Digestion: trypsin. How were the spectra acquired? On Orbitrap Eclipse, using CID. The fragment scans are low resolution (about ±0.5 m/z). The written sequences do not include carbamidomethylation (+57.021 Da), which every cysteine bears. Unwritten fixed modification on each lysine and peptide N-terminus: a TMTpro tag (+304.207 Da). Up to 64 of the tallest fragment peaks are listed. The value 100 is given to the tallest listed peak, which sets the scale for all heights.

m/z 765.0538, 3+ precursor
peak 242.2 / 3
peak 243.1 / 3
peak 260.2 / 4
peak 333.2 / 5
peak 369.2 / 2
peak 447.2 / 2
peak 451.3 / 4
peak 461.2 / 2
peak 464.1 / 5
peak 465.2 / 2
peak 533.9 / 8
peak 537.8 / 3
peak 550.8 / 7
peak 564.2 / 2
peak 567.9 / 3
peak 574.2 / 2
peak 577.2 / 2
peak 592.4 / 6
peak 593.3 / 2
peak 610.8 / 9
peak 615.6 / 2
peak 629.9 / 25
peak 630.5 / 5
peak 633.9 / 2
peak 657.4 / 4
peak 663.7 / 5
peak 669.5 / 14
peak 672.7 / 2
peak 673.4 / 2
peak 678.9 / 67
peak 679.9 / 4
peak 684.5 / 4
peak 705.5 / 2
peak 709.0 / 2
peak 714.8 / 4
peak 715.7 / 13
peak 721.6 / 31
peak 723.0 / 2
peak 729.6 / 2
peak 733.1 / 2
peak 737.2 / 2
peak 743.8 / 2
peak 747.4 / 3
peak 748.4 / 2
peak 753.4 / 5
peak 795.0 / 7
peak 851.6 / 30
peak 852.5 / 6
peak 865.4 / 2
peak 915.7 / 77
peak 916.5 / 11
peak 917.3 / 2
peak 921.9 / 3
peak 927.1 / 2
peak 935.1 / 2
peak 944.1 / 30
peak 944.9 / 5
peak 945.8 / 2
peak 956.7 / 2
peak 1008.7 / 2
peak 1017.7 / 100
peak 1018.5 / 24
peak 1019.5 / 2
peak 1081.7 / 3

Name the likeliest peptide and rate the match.
KEAESCDCLQGFQL - 0.99

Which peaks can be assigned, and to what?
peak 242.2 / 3 y2-18
peak 243.1 / 3 unknown
peak 260.2 / 4 y2
peak 333.2 / 5 unknown
peak 369.2 / 2 unknown
peak 447.2 / 2 unknown
peak 451.3 / 4 unknown
peak 461.2 / 2 unknown
peak 464.1 / 5 y4
peak 465.2 / 2 unknown
peak 533.9 / 8 b4^2
peak 537.8 / 3 unknown
peak 550.8 / 7 unknown
peak 564.2 / 2 unknown
peak 567.9 / 3 unknown
peak 574.2 / 2 unknown
peak 577.2 / 2 unknown
peak 592.4 / 6 y5
peak 593.3 / 2 y5 M+1
peak 610.8 / 9 unknown
peak 615.6 / 2 unknown
peak 629.9 / 25 unknown
peak 630.5 / 5 unknown
peak 633.9 / 2 unknown
peak 657.4 / 4 b6^2
peak 663.7 / 5 unknown
peak 669.5 / 14 unknown
peak 672.7 / 2 unknown
peak 673.4 / 2 unknown
peak 678.9 / 67 unknown
peak 679.9 / 4 unknown
peak 684.5 / 4 unknown
peak 705.5 / 2 unknown
peak 709.0 / 2 unknown
peak 714.8 / 4 b7^2
peak 715.7 / 13 unknown
peak 721.6 / 31 unknown
peak 723.0 / 2 unknown
peak 729.6 / 2 unknown
peak 733.1 / 2 unknown
peak 737.2 / 2 unknown
peak 743.8 / 2 unknown
peak 747.4 / 3 unknown
peak 748.4 / 2 unknown
peak 753.4 / 5 unknown
peak 795.0 / 7 b8^2
peak 851.6 / 30 b9^2
peak 852.5 / 6 unknown
peak 865.4 / 2 y7
peak 915.7 / 77 b10^2
peak 916.5 / 11 unknown
peak 917.3 / 2 unknown
peak 921.9 / 3 unknown
peak 927.1 / 2 unknown
peak 935.1 / 2 unknown
peak 944.1 / 30 b11^2
peak 944.9 / 5 unknown
peak 945.8 / 2 unknown
peak 956.7 / 2 unknown
peak 1008.7 / 2 unknown
peak 1017.7 / 100 b12^2
peak 1018.5 / 24 unknown
peak 1019.5 / 2 unknown
peak 1081.7 / 3 b13^2

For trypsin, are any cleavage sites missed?
Yes, 1: after K1.

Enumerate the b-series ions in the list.
b4, b6, b7, b8, b9, b10, b11, b12 and b13.

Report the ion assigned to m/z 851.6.
The ion observed at m/z 851.6 is b9^2. It represents the first 9 residues (KEAESCDCL), charge 2+.

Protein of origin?
Tubulin beta-4A chain (TUBB4A, P04350), residues 122 to 135 (other genes whose proteins hold it: 4).